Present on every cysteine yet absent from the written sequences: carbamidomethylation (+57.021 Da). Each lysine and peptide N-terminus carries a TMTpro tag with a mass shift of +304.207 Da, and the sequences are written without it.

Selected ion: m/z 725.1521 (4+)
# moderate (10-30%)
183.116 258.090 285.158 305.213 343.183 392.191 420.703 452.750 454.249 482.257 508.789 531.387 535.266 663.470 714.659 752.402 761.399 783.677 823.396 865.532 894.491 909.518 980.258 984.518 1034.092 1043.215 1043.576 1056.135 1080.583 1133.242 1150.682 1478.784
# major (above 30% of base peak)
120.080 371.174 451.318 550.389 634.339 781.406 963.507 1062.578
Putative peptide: DDVFLSVPCILGQNGISDLVK [fairly confident]
Modifications: only the fixed ones
Chemical formula: C117[13C]14H215N27[15N]4O39S
Theoretical neutral mass: 2896.5865 Da
Mass error: -2.5 ppm
Cleavages seen: 9 of 20
Precursor neutral mass: 2896.579 Da
Residues the ladder does not order: D1-D2, S6-V7, P8-I16, S17-D18
What each peak is:
451.318 y1
550.389 y2
663.470 y3
865.532 y5
909.518 y14++
535.266 b2
634.339 b3
781.406 b4
894.491 b5
1080.583 b7
963.507 b6-H2O
1062.578 b7-H2O
258.090 PC internal
285.158 NGI internal
371.174 PCI internal
120.080 Imm-F
305.213 cleaved tag

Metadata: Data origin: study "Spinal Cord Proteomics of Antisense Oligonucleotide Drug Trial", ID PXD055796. In terms of species, the sample is from Homo sapiens. Sample conditions: run type: fraction series; material: spinal cord tissue; extract: high-pH reversed-phase peptide fraction; fraction: 28. The proteins underwent trypsin digestion. The fragmentation method was HCD, and the measurements were made on Orbitrap Astral.